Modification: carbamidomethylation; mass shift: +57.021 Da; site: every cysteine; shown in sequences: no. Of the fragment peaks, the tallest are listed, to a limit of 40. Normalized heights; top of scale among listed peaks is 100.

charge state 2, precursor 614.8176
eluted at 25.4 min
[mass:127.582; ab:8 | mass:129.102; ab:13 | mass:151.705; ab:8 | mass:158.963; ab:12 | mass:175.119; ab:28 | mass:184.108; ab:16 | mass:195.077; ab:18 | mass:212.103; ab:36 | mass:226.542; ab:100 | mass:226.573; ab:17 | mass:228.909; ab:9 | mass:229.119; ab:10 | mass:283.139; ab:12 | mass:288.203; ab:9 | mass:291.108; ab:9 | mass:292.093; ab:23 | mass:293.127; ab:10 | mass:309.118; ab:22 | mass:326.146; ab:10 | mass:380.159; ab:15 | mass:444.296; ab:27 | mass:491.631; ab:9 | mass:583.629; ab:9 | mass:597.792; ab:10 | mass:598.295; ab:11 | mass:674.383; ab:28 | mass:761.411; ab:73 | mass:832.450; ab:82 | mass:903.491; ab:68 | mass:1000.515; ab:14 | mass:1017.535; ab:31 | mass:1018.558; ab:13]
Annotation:
175.119: y1 +R
444.296: y4 +GLV
674.383: y6 +TE
761.411: y7 +S
832.450: y8 +A
903.491: y9 +A
1017.535: y10 +N
212.103: b2 +NP
326.146: b3 +N
1000.515: y10-NH3
195.077: b2-NH3
309.118: b3-NH3
380.159: b4-NH3
184.108: a2
283.139: internal-PNA
Possible identities:
#1 NPNAASTEGLVR (confidence 99%)
Formula: C50H85N17O19 | Mass error: -0.1 ppm | Cleavages seen: 7 of 11 | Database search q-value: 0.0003 | Order not shown by the fragments: N1-P2, T7-E8, G9-V11

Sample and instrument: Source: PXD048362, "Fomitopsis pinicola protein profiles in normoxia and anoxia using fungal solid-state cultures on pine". The biological source of the sample is Fomitopsis pinicola. Cleavage enzyme: trypsin. Note that the instrument was Orbitrap Exploris 480.